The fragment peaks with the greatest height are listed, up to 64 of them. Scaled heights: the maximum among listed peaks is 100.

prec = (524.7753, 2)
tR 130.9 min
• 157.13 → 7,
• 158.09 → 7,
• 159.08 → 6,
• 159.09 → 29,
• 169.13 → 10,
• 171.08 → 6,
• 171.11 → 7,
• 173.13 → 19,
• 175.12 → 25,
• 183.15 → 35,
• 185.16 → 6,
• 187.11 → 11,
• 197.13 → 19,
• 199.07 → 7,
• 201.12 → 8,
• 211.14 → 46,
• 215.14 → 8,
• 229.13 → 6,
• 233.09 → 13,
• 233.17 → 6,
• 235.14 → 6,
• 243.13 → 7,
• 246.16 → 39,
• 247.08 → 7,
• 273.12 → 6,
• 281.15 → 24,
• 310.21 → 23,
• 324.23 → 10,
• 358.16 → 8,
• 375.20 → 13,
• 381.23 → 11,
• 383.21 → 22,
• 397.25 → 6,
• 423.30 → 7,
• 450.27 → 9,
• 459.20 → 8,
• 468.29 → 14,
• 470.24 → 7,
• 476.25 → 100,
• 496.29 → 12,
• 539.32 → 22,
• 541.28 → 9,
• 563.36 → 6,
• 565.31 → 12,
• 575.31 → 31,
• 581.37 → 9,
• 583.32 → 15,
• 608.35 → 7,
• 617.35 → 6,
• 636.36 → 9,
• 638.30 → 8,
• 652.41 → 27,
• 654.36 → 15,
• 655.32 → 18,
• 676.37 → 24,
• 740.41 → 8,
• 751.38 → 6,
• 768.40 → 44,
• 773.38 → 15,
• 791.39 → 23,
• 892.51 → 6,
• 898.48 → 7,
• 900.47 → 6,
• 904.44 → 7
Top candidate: IPVWSANYV
Certainty: 0.98
PTMs: none; Formula: C51H73N11O13; Calculated monoisotopic mass: 1047.5389 Da; Intensity explained: 36%; Backbone bonds with an ion: 6 of 8; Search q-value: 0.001; Neutral mass: 1047.536 Da; Cleavage: one end was not made by the enzyme; Residues whose order the peaks leave open: I1-P2, Y8-V9
Ion assignments:
| m/z | ion |
|---|---|
| 281.15 | y2 |
| 211.14 | b2 |
| 310.21 | b3 |
| 496.29 | b4 |
| 583.32 | b5 |
| 654.36 | b6 |
| 768.40 | b7 |
| 565.31 | b5-H2O |
| 636.36 | b6-H2O |
| 751.38 | b7-NH3 |
| 183.15 | a2 |
| 740.41 | a7 |
| 273.12 | SAN internal |
| 383.21 | PVW internal |
| 459.20 | WSAN internal |
| 470.24 | PVWS internal |
| 541.28 | PVWSA internal |
| 655.32 | PVWSAN internal |
| 159.09 | imm W |

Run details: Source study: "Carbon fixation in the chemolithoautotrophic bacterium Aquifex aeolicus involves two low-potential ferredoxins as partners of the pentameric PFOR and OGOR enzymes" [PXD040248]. The sample was obtained from Aquifex aeolicus. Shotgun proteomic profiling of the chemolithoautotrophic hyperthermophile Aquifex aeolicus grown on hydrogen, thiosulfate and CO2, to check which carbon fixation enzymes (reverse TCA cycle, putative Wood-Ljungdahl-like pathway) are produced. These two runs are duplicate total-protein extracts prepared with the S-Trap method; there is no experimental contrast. Recorded for this sample: strain: VF5; material: cells; medium: SME mineral medium with thiosulfate under H2/CO2; time: late exponential phase; extract: total protein extract (5% SDS), S-Trap digestion. Digestion of the proteins employed trypsin. The instrument was Q Exactive, and the fragmentation method was HCD.